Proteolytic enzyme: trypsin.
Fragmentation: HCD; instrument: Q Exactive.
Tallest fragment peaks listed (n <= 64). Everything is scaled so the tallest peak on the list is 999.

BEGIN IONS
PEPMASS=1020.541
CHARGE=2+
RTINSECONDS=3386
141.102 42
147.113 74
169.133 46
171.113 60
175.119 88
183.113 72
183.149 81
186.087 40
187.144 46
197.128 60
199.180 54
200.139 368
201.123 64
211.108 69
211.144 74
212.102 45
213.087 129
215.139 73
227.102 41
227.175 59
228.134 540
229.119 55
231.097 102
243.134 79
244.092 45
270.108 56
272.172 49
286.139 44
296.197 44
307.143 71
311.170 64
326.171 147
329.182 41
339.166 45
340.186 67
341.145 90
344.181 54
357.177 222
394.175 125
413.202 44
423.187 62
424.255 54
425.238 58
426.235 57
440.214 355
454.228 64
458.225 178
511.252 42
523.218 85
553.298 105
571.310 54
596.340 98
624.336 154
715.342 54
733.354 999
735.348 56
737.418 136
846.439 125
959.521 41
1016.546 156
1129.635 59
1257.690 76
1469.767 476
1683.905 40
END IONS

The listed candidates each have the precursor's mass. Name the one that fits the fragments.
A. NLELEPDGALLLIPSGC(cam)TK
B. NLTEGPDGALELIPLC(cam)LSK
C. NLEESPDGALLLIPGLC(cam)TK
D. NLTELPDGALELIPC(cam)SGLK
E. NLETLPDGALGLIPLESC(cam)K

Answer: E

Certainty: high, 99%
Ions assigned:
mz,ion
147.113,y1
171.113,internal-LG
183.149,internal-LP-CO
187.144,internal-TL-CO
197.128,internal-TL-H2O
199.180,internal-LI-CO
200.139,a2
211.108,b2-NH3
211.144,internal-LP
213.087,internal-PD
215.139,internal-TL
227.175,internal-LI
228.134,b2
231.097,internal-ET
243.134,internal-LE
244.092,internal-DGA
270.108,internal-PDG
307.143,y2
326.171,internal-LPD
329.182,a3
339.166,b3-H2O
340.186,internal-PLE
341.145,internal-PDGA
344.181,internal-LET
357.177,b3
394.175,y3
440.214,b4-H2O
454.228,internal-PDGAL
458.225,b4
511.252,internal-PDGALG
523.218,y4
553.298,b5-H2O
571.310,b5
715.342,y6-H2O
733.354,y6
846.439,y7
959.521,y8
1016.546,y9
1129.635,y10
1257.690,y12
1469.767,y14
1683.905,y16